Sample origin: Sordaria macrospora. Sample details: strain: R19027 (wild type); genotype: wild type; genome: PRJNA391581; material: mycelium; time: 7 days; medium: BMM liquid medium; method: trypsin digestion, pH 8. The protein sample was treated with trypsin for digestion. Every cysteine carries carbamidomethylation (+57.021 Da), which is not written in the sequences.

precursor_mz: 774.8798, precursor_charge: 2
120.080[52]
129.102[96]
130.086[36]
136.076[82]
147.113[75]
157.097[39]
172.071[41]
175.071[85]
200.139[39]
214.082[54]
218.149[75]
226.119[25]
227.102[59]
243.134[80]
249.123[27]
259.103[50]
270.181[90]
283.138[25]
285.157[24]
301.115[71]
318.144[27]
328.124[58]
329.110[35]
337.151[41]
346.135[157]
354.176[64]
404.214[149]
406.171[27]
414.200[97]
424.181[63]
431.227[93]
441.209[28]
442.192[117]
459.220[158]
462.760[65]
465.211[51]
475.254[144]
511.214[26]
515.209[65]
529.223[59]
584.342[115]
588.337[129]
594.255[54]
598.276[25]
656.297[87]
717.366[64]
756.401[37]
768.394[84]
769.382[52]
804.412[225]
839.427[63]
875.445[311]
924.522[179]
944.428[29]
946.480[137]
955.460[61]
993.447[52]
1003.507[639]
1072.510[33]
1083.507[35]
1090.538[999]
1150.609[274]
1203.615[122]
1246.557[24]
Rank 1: SSGNLSGAASELAGEAK
Conf.: 99%
Runners-up: none
Matched intensity: 68% | Bond coverage: 13 of 16 | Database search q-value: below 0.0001 | Protein match: LEA domain protein (SMACR_05938, A0A8S8ZK75) | Residues: 212-228 | Taxon: Sordaria macrospora | Cleavage: one end was not made by the enzyme
Annotation: {"y1": 147.113, "y2": 218.149, "y4": 404.214, "y5": 475.254, "y6": 588.337, "y7": 717.366, "y8": 804.412, "y9": 875.445, "y10": 946.480, "y11": 1003.507, "y12": 1090.538, "y13": 1203.615, "b2": 175.071, "b4": 346.135, "b5": 459.220, "y1-H2O": 129.102, "y1-NH3": 130.086, "y2-H2O": 200.139, "y12-H2O": 1072.510, "b3-H2O": 214.082, "b4-H2O": 328.124, "b4-NH3": 329.110, "b5-H2O": 441.209, "b5-NH3": 442.192, "b6-NH3": 529.223, "b8-H2O": 656.297, "a5": 431.227, "internal-GN": 172.071, "internal-EL": 243.134, "internal-SGN": 259.103, "internal-GNL": 285.157}